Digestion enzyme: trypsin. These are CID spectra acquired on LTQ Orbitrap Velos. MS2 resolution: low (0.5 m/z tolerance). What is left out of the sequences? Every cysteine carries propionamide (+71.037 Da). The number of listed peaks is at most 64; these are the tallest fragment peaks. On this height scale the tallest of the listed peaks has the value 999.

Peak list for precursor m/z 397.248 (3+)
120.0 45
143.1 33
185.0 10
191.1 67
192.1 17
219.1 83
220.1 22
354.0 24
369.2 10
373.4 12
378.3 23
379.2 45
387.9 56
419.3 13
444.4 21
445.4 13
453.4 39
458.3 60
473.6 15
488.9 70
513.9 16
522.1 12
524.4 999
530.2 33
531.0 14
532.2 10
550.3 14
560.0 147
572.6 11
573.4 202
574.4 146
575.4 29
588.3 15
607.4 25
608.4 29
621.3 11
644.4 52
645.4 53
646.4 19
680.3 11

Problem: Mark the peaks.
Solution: 453.4: y8^2, 488.9: y9^2 +A, 524.4: y10^2 +A, 560.0: y11^2 +A, 143.1: b2 +AA, 458.3: b10^2, 219.1: y6-NH3^3

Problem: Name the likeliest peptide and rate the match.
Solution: AAAAYAVALIKK [confident]

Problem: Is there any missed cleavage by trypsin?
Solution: The sequence shows 1: after K11.